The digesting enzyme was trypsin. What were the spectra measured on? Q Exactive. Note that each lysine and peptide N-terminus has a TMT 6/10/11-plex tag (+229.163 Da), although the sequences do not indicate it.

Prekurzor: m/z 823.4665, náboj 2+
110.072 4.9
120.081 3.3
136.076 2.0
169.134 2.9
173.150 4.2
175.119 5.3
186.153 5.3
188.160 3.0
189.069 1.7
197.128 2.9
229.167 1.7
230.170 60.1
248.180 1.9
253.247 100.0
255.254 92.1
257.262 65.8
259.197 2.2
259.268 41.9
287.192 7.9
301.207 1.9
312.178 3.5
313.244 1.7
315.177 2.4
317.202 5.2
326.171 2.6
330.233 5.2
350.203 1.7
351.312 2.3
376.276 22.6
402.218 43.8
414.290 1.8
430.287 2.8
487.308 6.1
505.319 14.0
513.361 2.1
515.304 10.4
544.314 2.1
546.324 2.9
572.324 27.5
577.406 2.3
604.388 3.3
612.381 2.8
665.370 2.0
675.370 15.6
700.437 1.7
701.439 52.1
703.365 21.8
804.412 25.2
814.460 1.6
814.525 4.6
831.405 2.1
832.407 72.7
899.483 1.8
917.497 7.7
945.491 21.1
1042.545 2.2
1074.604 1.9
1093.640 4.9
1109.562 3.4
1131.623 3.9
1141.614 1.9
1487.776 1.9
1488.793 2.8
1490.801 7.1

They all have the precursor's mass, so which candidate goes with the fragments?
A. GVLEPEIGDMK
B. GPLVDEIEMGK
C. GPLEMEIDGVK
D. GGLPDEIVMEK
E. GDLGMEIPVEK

Candidate E. Ion types: b and y; matched: 2 for A, 2 for B, 2 for C, 4 for D and 16 for E.

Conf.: very high, 99%
Peak labels: 230.170 (cleaved tag), 259.197 (a1), 287.192 (b1), 326.171 (internal PVE), 376.276 (y1), 402.218 (b2), 487.308 (a3), 505.319 (y2), 515.304 (b3), 572.324 (b4), 604.388 (y3), 675.370 (a5), 701.439 (y4), 703.365 (b5), 804.412 (a6), 814.460 (p-H2O^2+), 814.525 (y5), 832.407 (b6), 917.497 (a7), 945.491 (b7), 1042.545 (b8), 1074.604 (y7), 1131.623 (y8), 1141.614 (b9)